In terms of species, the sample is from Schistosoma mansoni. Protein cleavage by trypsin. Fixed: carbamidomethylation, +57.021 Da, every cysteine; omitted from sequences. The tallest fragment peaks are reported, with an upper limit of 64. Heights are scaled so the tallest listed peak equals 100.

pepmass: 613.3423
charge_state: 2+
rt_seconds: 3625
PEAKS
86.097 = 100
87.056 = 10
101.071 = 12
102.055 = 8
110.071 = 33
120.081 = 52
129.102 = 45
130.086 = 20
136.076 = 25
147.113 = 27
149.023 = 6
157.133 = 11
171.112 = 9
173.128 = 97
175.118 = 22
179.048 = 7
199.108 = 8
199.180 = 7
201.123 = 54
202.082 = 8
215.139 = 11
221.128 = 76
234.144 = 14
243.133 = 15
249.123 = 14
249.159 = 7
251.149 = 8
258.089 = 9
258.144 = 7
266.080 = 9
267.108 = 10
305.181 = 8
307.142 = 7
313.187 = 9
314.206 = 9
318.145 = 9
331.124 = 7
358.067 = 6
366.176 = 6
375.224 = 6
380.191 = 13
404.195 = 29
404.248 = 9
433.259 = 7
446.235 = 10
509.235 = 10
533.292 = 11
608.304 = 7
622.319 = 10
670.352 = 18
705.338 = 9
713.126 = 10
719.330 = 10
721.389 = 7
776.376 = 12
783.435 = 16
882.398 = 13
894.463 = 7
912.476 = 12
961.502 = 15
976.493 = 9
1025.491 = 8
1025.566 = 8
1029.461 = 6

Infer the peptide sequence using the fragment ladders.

The neutral mass calculated from the precursor m/z 613.3423 and charge 2+ is 1224.670 Da.

Starting from water plus a proton (19.018), the y series reads from the C-terminus:
y1 147.113: +128.095 = K
y2 234.144: +87.031 = S
y3 305.181: +71.037 = A
y4 404.248: +99.067 = V
y5 533.292: +129.044 = E
y6 670.352: +137.060 = H
y7 783.435: +113.083 = L/I
y8 912.476: +129.041 = E
y9 1025.566: +113.090 = L/I
From the last y ion to the whole peptide (MH+): 200.11 = a gap that fits L/I + S, or T + V (order open)

We read the b series from the N-terminus, starting from a proton (1.007):
b2 201.123: +200.116 = a gap that fits L/I + S, or T + V (order open)
b3 314.206: +113.083 = L/I

Reading, N- to C-terminus: [200.116]LELHEVASK (unresolved stretches are given as masses). Any L could be I.

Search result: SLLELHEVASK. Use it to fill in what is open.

SL accounts for the 200.116 gap (calc. 200.116).
The whole peptide comes to 1224.671 Da, against 1224.670 measured.

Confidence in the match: 99%
Peak annotations: 86.097 (immonium L/I), 102.055 (immonium E), 110.071 (immonium H), 129.102 (y1-H2O+), 130.086 (y1-NH3+), 147.113 (y1+), 171.112 (internal VA), 173.128 (a2+), 201.123 (b2+), 215.139 (internal LE-CO), 234.144 (y2+), 243.133 (internal LE), 251.149 (internal LH), 258.144 (y5-H2O++), 267.108 (internal HE), 305.181 (y3+), 314.206 (b3+), 366.176 (internal HEV), 380.191 (internal ELH), 404.248 (y4+), 509.235 (internal ELHE), 533.292 (y5+), 670.352 (y6+), 783.435 (y7+), 894.463 (y8-H2O+), 912.476 (y8+), 1025.566 (y9+)
Apparently also in the isolation window: TFSLASNEVEK (2+), giving 249.123 (b2+), 375.224 (y3+), 705.338 (y6+), 776.376 (y7+), 976.493 (y9+)